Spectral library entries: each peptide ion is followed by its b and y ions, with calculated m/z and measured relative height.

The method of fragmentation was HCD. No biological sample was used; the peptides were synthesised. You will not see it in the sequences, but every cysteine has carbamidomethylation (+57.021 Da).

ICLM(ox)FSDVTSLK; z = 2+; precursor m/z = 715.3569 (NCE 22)
[147.1128, 70] y(1)
[260.1969, 50] y(2)
[274.1220, 930] b(2)
[347.2289, 90] y(3)
[387.2061, 270] b(3)
[448.2766, 140] y(4)
[534.2415, 250] b(4)
[547.3450, 70] y(5)
[578.7996, 260] y(10)^2
[658.8149, 700] y(11)^2
[662.3719, 100] y(6)
[681.3099, 120] b(5)
[749.4039, 290] y(7)
[883.3688, 30] b(7)
[896.4724, 480] y(8)
[982.4373, 60] b(8)
[1043.5078, 470] y(9)
[1083.4850, 40] b(9)
[1156.5918, 1000] y(10)
[1283.6011, 30] b(11)
[1316.6224, 20] y(11)

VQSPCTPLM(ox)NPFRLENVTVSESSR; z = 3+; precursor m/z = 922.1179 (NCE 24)
[228.1343, 531] b(2)
[315.1663, 312] b(3)
[765.3737, 62] y(7)
[810.9207, 62] y(14)^2
[867.9421, 62] y(15)^2
[883.4342, 125] b(8)
[978.4850, 62] y(9)
[1046.5282, 531] y(18)^2
[1097.0520, 188] y(19)^2
[1177.0674, 125] y(20)^2
[1225.5938, 906] y(21)^2
[1269.1097, 1000] y(22)^2

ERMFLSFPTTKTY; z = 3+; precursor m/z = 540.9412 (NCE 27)
[182.0812, 100] y(1)
[283.1288, 20] y(2)
[355.6896, 1000] y(6)^2
[382.6916, 50] b(6)^2
[411.2238, 30] y(3)
[429.2238, 90] y(7)^2
[456.2258, 20] b(7)^2
[512.2715, 50] y(4)
[564.2599, 60] b(4)
[613.3192, 110] y(5)
[677.3439, 90] b(5)
[710.3719, 590] y(6)
[720.3712, 20] b(12)^2
[764.3760, 350] b(6)
[857.4404, 20] y(7)
[911.4444, 320] b(7)
[944.4724, 10] y(8)

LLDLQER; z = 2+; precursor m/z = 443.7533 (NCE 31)
[175.1190, 90] y(1)
[227.1754, 100] b(2)
[304.1616, 30] y(2)
[342.2024, 50] b(3)
[432.2201, 80] y(3)
[545.3042, 300] y(4)
[660.3311, 1000] y(5)
[773.4152, 330] y(6)

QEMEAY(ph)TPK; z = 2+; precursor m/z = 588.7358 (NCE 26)
[147.1128, 50] y(1)
[244.1656, 230] y(2)
[258.1085, 230] b(2)
[345.2133, 120] y(3)
[389.1489, 70] b(3)
[460.1852, 240] y(7)^2
[588.2429, 1000] y(4)
[589.2286, 190] b(5)
[659.2800, 710] y(5)
[788.3226, 310] y(6)
[919.3631, 520] y(7)
[1048.4056, 50] y(8)

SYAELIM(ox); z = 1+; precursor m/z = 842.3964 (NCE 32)
[166.0532, 950] y(1)
[251.1026, 470] b(2)
[279.1373, 1000] y(2)
[322.1397, 840] b(3)
[392.2214, 200] y(3)
[451.1823, 980] b(4)
[521.2640, 100] y(4)
[564.2664, 590] b(5)

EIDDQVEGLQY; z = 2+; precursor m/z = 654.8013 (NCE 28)
[182.0812, 1000] y(1)
[243.1339, 100] b(2)
[310.1397, 530] y(2)
[358.1609, 20] b(3)
[423.2238, 40] y(3)
[473.1878, 80] b(4)
[480.2453, 40] y(4)
[601.2464, 260] b(5)
[609.2878, 120] y(5)
[700.3148, 350] b(6)
[708.3563, 60] y(6)
[829.3574, 130] b(7)
[886.3788, 790] b(8)
[999.4630, 240] b(9)
[1127.5215, 80] b(10)

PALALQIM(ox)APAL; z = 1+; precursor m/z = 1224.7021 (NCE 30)
[169.0972, 150] b(2)
[282.1812, 310] b(3)
[300.1918, 280] y(3)
[353.2183, 700] b(4)
[371.2289, 210] y(4)
[466.3024, 420] b(5)
[594.3610, 1000] b(6)
[707.4450, 400] b(7)
[854.4804, 320] b(8)
[925.5176, 370] b(9)

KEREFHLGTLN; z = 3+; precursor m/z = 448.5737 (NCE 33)
[133.0608, 1000] y(1)
[246.1448, 30] y(2)
[414.2116, 320] b(6)^2
[470.7536, 290] b(7)^2
[499.2643, 300] b(8)^2
[549.7881, 680] b(9)^2
[606.3302, 150] b(10)^2
[827.4158, 80] b(6)